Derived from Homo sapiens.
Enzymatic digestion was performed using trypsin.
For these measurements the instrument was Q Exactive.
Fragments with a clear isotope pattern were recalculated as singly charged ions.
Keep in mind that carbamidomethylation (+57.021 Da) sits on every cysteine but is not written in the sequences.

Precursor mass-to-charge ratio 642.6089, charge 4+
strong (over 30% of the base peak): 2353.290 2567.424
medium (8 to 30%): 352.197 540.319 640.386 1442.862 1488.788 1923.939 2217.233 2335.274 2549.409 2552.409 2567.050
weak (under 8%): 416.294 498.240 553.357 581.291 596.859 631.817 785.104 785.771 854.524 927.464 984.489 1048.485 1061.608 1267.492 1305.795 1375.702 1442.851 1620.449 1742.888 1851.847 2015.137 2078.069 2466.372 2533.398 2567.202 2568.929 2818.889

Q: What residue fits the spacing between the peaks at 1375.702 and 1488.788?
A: For a gap of 113.086, the match is leucine or isoleucine (L/I), with residue mass 113.084.

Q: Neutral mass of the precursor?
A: 2566.406 Da, found by subtracting 1.00728 from the m/z and multiplying the difference by 4.

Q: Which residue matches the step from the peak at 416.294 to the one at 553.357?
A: The gap equals 137.063 and corresponds to histidine (H), which has a residue mass of 137.059.

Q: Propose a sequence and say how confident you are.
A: TLHTTASNWLHLIPQTLSHLKR
Conf.: 99%

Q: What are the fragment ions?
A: 352.20 (b3), 416.29 (y3), 498.24 (b9-NH3^2), 540.32 (y9^2), 553.36 (y4), 596.86 (y10^2), 631.82 (b11^2), 640.39 (y5), 785.10 (y20^3), 854.52 (y7), 1061.61 (y9-H2O), 1305.80 (y11), 1375.70 (b12), 1442.86 (y12), 1488.79 (b13), 2335.27 (y20-H2O), 2353.29 (y20), 2466.37 (y21), 2567.42 (p)

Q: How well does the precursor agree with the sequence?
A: With a calculated m/z of 642.6106, the error comes to -2.6 ppm.

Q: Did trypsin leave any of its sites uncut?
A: The sequence shows 1: after K21.